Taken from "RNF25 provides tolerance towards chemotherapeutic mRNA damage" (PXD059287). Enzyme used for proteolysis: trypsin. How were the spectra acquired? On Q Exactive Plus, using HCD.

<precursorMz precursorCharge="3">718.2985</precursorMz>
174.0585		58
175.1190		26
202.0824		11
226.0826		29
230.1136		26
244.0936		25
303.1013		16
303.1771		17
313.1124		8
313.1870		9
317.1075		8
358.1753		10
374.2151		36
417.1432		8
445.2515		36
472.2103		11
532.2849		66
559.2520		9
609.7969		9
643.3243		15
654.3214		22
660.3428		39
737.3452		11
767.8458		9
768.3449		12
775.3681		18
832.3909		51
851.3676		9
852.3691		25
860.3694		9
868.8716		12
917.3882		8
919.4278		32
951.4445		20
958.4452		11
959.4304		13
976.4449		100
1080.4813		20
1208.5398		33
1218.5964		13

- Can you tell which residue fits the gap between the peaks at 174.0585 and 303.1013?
  A difference of 129.0428 is observed; it matches glutamate (E), residue mass 129.0426.

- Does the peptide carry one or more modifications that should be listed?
  Yes, it has acetylation on the N-terminus and a diglycine remnant of ubiquitin on K9.

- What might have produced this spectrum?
  [Acetyl]-MENSDSNDK[GG]GSGDQSAAQR
Confidence: 0.99

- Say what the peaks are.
  y1+ (175.1190) | y2+ (303.1771) | y3+ (374.2151) | y4+ (445.2515) | y5+ (532.2849) | y6+ (660.3428) | y7+ (775.3681) | y8+ (832.3909) | y9+ (919.4278) | y10+ (976.4449) | y11++ (609.7969) | y14++ (767.8458) | y16++ (868.8716) | b1+ (174.0585) | b2+ (303.1013) | b3+ (417.1432) | y16-NH3++ (860.3694) | y17-NH3++ (917.3882) | internal NS (202.0824) | internal EN-H2O (226.0826) | internal SAA (230.1136) | internal EN (244.0936) | internal NSD (317.1075) | internal DK[GG] (358.1753) | y14++ 13C (768.3449)

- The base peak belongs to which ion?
  Peak m/z 976.4449 -> y10+: the last 10 residues (GSGDQSAAQR), charge 1+.

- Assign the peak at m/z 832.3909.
  m/z 832.3909 is due to y8+, that is, the last 8 residues (GDQSAAQR), charge 1+.

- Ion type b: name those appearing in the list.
  b1, b2 and b3.